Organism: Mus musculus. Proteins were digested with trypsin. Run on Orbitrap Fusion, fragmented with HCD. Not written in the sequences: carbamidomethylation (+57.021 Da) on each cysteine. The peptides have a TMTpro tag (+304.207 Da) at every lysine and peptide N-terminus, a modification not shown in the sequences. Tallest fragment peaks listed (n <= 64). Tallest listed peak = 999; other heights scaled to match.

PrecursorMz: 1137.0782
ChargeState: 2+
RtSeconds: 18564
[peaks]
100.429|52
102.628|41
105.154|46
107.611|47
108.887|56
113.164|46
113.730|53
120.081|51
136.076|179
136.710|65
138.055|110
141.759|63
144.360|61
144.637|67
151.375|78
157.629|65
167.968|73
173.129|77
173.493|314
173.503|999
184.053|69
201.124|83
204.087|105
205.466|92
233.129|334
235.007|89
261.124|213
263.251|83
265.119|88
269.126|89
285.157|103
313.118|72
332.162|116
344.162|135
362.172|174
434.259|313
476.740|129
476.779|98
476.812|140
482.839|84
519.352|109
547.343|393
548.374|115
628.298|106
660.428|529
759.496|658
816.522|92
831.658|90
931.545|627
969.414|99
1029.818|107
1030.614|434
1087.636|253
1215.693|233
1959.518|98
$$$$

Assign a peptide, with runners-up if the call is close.
1. EILVGDVGQTVDDPYTTF (prob. 0.99)

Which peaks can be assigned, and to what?
- b4, 759.496
- b6, 931.545
- b3, 660.428
- b7, 1030.614
- b2, 547.343
- int PY-CO, 233.129
- b1, 434.259
- b8, 1087.636
- b9, 1215.693
- int PY, 261.124
- Y immonium, 136.076
- int PYT, 362.172
- int PYT-H2O, 344.162
- a2, 519.352
- y5, 628.298
- int VGQ, 285.157
- b5, 816.522
- int YT, 265.119
- int TV, 201.124
- int TV-CO, 173.129
- F immonium, 120.081

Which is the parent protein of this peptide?
Cofilin-1 (Cfl1, P18760), residues 54 to 71.

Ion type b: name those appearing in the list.
b1, b2, b3, b4, b5, b6, b7, b8 and b9.

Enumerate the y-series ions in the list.
y5.

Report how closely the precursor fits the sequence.
Using the theoretical m/z of 1137.0791, one obtains an error of -0.7 ppm.